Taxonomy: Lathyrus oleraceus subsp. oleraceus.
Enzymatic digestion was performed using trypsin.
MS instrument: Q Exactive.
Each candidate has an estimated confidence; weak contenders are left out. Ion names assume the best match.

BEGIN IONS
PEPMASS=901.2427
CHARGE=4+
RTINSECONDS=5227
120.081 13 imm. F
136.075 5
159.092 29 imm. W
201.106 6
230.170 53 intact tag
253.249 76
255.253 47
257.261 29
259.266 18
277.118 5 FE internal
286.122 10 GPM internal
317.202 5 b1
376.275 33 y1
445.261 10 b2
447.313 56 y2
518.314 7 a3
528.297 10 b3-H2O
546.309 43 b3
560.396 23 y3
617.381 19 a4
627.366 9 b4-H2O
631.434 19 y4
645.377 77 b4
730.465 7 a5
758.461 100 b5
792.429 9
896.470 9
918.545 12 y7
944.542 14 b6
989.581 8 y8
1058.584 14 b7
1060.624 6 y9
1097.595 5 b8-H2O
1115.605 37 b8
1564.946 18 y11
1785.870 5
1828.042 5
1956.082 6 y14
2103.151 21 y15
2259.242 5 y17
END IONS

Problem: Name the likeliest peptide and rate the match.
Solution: (+229.16)-SQTVIWNGPMGVFEFDK(+229.16)FAAGTEAIAK(+229.16) (99%)